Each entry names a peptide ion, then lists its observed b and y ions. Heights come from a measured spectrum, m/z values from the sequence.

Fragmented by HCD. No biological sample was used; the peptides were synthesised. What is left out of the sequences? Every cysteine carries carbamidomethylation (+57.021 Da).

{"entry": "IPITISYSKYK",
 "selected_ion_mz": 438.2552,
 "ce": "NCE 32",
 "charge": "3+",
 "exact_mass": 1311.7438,
 "mzs": [147.113,211.144,219.639,263.155,310.176,324.228,344.687,388.203,425.276,438.271,444.745,495.269,525.303,538.360,551.811,600.337,625.392,688.366,775.398,888.483,989.530,1102.614],
 "intensities": [17,87,1,9,45,3,10,11,23,24,10,28,70,2,15,16,2,35,100,34,72,10],
 "label": ["y1","b2","y3^2+","y4^2+","y2","b3","y5^2+","y6^2+","b4","y3","y7^2+","y8^2+","y4","b5","y9^2+","y10^2+","b6","y5","y6","y7","y8","y9"]}

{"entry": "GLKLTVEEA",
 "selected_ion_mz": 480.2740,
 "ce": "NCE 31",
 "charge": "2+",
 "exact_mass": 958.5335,
 "mzs": [171.113,219.098,299.208,348.140,371.229,412.292,447.209,513.340,612.408,741.451,789.435,870.493],
 "intensities": [14,36,18,12,17,51,2,74,100,87,39,17],
 "label": ["b2","y2","b3","y3","b7^2+","b4","y4","b5","b6","b7","y7","b8"]}

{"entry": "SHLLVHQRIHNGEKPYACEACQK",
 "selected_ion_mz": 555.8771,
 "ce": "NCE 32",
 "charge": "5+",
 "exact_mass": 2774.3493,
 "mzs": [147.113,225.098,275.171,338.182,435.202,451.266,464.925,506.239,563.736,635.282,742.681,757.380,775.704,795.312,866.349,1126.466],
 "intensities": [23,100,12,32,23,27,14,50,14,49,19,16,18,39,19,15],
 "label": ["y1","b2","y2","b3","y3","b4","b12^3+","y4","y9^2+","y5","y18^3+","b19^3+","y19^3+","y6","y7","y9"]}